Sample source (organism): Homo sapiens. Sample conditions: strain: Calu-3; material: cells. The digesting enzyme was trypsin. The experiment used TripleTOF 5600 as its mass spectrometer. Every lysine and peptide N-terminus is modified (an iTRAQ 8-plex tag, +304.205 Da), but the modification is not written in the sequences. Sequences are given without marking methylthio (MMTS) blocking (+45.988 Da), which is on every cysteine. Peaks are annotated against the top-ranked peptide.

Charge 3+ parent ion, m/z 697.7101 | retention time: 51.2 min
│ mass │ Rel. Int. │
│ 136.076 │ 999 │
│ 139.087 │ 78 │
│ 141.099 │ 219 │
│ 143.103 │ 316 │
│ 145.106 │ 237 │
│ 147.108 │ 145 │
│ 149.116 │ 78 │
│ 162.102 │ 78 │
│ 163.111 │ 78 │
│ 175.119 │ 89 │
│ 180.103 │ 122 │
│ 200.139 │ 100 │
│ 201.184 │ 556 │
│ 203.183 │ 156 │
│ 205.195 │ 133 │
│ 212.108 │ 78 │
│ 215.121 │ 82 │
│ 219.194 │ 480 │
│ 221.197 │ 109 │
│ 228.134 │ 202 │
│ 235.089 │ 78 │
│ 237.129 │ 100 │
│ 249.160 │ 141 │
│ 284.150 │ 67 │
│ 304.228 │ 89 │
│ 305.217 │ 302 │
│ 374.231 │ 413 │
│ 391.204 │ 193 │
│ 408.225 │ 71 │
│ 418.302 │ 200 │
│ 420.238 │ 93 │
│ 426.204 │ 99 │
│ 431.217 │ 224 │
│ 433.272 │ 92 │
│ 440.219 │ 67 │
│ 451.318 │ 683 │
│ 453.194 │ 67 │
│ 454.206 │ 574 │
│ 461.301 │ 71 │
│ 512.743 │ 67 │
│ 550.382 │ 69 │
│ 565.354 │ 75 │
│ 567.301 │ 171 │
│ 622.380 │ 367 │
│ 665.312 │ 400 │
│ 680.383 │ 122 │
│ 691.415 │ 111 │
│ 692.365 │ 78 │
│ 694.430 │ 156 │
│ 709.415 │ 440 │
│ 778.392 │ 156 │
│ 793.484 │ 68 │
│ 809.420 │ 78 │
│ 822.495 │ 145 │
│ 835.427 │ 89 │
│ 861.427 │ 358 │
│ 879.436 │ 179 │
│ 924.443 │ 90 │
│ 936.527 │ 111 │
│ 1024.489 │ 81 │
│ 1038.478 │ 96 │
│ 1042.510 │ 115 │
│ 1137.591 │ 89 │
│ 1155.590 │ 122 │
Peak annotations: 451.318 [y1] | 565.354 [y2] | 622.380 [y3] | 709.415 [y4] | 822.495 [y5] | 936.527 [y6] | 454.206 [b1] | 665.312 [b3] | 778.392 [b4] | 879.436 [b5] | 1042.510 [b6] | 1155.590 [b7] | 691.415 [y4-H2O] | 861.427 [b5-H2O] | 1024.489 [b6-H2O] | 1137.591 [b7-H2O] | 200.139 [internal-NL-CO] | 228.134 [internal-NL] | 136.076 [imm(Y)]
Call: CPNLTYLNLSGNK
Conf.: high
Mods: only the fixed ones; Calculated monoisotopic mass: 2090.1114 Da; Share of listed intensity explained: 45%; Bond coverage: 11 of 12; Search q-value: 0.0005; Protein match: Acidic leucine-rich nuclear phosphoprotein 32 family member E (ANP32E, Q9BTT0); Position in protein: 87-99; Organism: Homo sapiens; Residues whose order the peaks leave open: P2-N3